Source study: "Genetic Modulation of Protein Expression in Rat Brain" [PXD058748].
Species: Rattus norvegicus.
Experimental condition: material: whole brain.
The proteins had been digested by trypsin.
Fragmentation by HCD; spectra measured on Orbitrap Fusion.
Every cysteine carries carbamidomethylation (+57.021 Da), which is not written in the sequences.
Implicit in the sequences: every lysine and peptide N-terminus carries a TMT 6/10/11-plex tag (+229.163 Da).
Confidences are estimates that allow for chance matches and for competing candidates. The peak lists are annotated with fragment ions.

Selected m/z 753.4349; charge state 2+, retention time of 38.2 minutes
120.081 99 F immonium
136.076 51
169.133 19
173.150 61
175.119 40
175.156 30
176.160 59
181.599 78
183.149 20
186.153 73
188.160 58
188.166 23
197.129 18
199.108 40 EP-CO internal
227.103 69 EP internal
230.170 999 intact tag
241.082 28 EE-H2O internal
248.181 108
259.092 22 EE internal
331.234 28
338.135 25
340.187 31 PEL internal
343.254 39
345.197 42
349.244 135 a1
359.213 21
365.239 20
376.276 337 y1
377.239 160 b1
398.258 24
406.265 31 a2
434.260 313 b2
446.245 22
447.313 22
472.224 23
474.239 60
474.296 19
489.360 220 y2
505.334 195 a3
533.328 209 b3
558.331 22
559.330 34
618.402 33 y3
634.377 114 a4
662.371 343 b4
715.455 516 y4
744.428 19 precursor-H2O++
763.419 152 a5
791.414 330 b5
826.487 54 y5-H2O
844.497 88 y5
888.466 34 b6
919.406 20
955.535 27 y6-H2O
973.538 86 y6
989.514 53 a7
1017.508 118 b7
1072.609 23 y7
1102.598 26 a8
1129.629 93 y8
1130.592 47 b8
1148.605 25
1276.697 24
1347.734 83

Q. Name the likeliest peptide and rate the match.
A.
  FGVEEPELK (confidence 99%)

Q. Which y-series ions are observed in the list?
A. y1, y2, y3, y4, y5, y6, y7 and y8.

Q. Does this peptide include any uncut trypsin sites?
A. Missed cleavages: none.

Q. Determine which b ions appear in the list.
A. b1, b2, b3, b4, b5, b6, b7 and b8.

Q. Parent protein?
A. Protocadherin gamma a2 (Pcdhga2, A0A9K3Y704), residues 133 to 141.